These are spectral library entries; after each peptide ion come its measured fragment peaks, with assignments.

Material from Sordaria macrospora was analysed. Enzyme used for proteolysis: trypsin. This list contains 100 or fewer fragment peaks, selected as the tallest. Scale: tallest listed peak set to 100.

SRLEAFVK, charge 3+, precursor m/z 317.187
120.081 <100> [Imm-F]; 147.113 <100> [y1]; 244.140 <99> [b2]; 86.097 <95> [Imm-L/I]; 227.114 <92> [b2-NH3];
486.268 <67> [b4]; 246.181 <57> [y2]; 357.224 <56> [b3]; 129.102 <48> [y1-H2O]; 130.086 <45> [y1-NH3];
102.055 <40> [Imm-E]; 393.248 <38> [y3]; 84.045 <36> [Imm-E-H2O]; 464.288 <36> [y4]; 72.081 <35> [Imm-V];
84.081 <33> [Imm-K-NH3]; 219.148 <33> [int FV-CO]; 219.113 <26> [int AF]; 130.050 <25>; 329.229 <24> [a3];
458.274 <24> [a4]; 557.304 <24> [b5]; 191.118 <20> [int AF-CO]; 575.316 <18> [y5-H2O]; 522.317 <14>;
215.139 <14>; 70.065 <12>; 312.178 <8>; 228.171 <7> [y2-H2O]; 529.308 <7> [a5];
197.128 <6> [y3^2+]; 209.103 <6>; 175.118 <5>; 511.297 <5>; 539.292 <5> [b5-H2O];
247.144 <5> [int FV]; 446.635 <5>; 199.078 <5>; 126.447 <5>; 126.466 <5>;
185.093 <4>; 348.157 <4> [int EAF]; 112.087 <4> [Imm-R-NH3]; 183.149 <4>; 129.066 <4>;
261.660 <4>; 310.151 <3>; 78.924 <3>; 120.072 <3>; 90.919 <3>;
265.704 <3>; 86.572 <3>; 78.961 <3>; 100.465 <3>; 132.184 <3>;
87.056 <3>; 155.082 <3>; 138.068 <3>; 140.195 <3>; 126.422 <3>;
86.557 <3>; 90.943 <3>; 78.930 <2>; 82.591 <2>; 74.873 <2>
Est. probability: 99%

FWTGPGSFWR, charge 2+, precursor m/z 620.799
908.442 <100>; 175.087 <55>; 907.442 <48> [y8]; 807.397 <41>; 306.160 <37> [a2];
120.081 <35> [Imm-F]; 334.154 <27> [b2]; 806.394 <22> [y7]; 749.371 <22> [y6]; 130.065 <15>;
159.092 <14> [Imm-W]; 187.087 <13>; 86.095 <13>; 175.118 <8> [y1]; 1094.516 <8>;
375.689 <8>; 129.102 <8>; 132.081 <6>; 653.317 <5>; 890.422 <5> [y8-NH3];
136.076 <4>; 375.190 <4> [y6^2+]; 147.113 <4>; 445.719 <4>; 116.071 <3>;
530.246 <3>; 652.318 <3> [y5]; 790.364 <2>; 474.219 <2>; 361.198 <2> [y2];
445.219 <2> [y8-H2O^2+]; 789.380 <2>; 918.434 <2>; 130.086 <2>; 509.267 <2>;
213.087 <2>; 435.205 <2> [b3]; 159.077 <2> [int TG]; 288.134 <2> [int WT]; 864.418 <2>;
318.145 <2>; 217.098 <2>; 147.091 <2>; 595.298 <1> [y4]; 126.433 <1>;
157.098 <1>; 238.120 <1>; 475.209 <1>; 205.096 <1>; 126.456 <1>;
529.257 <1>; 612.287 <1> [parent-NH3^2+]; 575.758 <1>; 141.066 <1> [int TG-H2O]; 101.072 <1>;
537.017 <1>; 611.513 <1>; 126.474 <1>; 110.072 <1>
Est. probability: 99%

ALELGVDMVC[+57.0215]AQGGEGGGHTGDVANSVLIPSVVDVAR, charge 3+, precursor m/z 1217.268
842.472 <100> [y8]; 1068.646 <21> [y10]; 955.555 <19> [y9]; 345.224 <10> [y3]; 314.170 <8> [b3];
1368.776 <7> [y13]; 2363.155 <6> [y25]; 829.412 <6> [b8]; 1254.731 <5> [y12]; 3224.522 <5>;
484.277 <5> [b5]; 1167.690 <4> [y11]; 1362.156 <4>; 1440.843 <4>; 1606.749 <4>;
698.361 <4> [b7]; 1439.815 <4> [y14]; 1539.866 <3>; 1534.721 <3>; 1353.637 <3>;
1070.630 <3>; 1102.531 <3>; 1711.906 <3>; 583.342 <3> [b6]; 385.207 <2> [int LGVD];
1538.845 <2>; 427.252 <2> [b4]; 559.315 <2> [y5]; 1812.957 <2>; 470.261 <2>;
1608.705 <2>; 811.401 <2> [b8-H2O]; 1411.695 <2>; 460.249 <2> [y4]; 1522.708 <2>;
496.240 <2>; 272.124 <2> [int GVD]; 375.204 <2>; 928.474 <2> [b9]; 1686.806 <2>;
555.349 <2> [a6]; 2225.927 <1>; 815.396 <1>; 1153.585 <1> [y24^2+]; 1960.902 <1>;
1128.542 <1>; 1031.488 <1>; 1979.888 <1> [b21-NH3]; 2226.968 <1>; 2120.066 <1>;
745.412 <1> [y7]; 1182.105 <1> [y25^2+]; 381.214 <1>; 341.217 <1>; 1710.932 <1> [y17];
1669.794 <1>; 1370.753 <1>; 1282.122 <1>; 371.189 <1>; 302.113 <1>;
1477.691 <1>; 1361.645 <1> [y28^2+]; 1180.576 <1>; 452.251 <1>; 1278.559 <1>;
1879.813 <1>; 538.322 <1>
Est. probability: 99%